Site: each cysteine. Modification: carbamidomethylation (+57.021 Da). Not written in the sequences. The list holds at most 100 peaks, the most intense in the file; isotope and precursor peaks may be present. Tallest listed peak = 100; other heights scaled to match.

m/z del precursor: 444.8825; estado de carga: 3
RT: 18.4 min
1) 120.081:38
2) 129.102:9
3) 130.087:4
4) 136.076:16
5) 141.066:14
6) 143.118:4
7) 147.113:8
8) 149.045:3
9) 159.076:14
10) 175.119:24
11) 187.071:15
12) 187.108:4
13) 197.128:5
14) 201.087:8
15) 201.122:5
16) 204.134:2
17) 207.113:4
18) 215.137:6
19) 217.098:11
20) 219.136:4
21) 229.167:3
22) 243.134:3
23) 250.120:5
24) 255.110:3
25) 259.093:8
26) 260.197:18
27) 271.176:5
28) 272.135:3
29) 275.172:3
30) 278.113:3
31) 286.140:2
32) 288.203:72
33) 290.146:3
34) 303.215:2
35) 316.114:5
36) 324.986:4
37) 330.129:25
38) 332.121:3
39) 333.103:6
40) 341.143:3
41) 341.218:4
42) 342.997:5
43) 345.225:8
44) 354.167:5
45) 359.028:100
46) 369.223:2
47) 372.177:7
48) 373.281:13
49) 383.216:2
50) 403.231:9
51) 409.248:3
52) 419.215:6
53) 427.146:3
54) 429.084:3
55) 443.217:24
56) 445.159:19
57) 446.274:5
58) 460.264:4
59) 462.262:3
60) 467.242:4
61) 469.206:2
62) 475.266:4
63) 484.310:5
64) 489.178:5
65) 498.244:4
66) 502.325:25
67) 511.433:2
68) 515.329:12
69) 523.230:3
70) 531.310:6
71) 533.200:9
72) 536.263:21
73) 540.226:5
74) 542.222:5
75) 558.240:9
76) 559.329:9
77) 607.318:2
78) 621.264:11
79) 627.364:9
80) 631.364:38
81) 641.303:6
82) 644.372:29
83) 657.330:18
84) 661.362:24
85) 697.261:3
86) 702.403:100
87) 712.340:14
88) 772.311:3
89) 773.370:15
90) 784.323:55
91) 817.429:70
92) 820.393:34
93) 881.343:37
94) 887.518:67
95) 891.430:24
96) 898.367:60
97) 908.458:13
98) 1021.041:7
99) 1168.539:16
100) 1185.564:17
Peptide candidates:
- FNYAYDRDLR - confident, 99%
Molecular formula: C60H85N17O18 | Monoisotopic mass: 1331.6258 Da | Share of listed intensity explained: 23% | Backbone bonds with an ion: 8 of 9 | Protein match: Uncharacterized protein (CHLRE_17g721300v5, A8J6F2) | Organism: Chlamydomonas reinhardtii | Measured neutral mass: 1331.626 Da | Stretches of unproven order: Y5-D6
Fragment annotation: y2 = 288.203 | immonium F = 120.081 | y6-NH3 = 820.393 | y1 = 175.119 | y7-NH3 = 891.430 | y8 2+ = 536.263 | y5-NH3 = 657.330 | y9 = 1185.564 | immonium Y = 136.076 | y9-NH3 = 1168.539 | y7 = 908.458 | y3 = 403.231 | y4 = 559.329 | y6 2+ = 419.215 | y2-NH3 = 271.176

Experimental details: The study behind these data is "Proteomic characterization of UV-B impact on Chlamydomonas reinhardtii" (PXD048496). Organism of origin: Chlamydomonas reinhardtii. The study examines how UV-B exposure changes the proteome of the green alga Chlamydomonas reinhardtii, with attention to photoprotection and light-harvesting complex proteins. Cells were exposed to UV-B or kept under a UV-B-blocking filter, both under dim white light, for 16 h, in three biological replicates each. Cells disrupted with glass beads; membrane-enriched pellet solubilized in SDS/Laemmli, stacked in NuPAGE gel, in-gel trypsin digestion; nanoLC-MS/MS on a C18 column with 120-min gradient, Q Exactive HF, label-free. Conditions of this sample: material: cells, membrane-enriched pellet; treatment: UV-B; time: 16 h; medium: High Salt Medium. Digestion: trypsin. Note that the instrument was Q Exactive HF.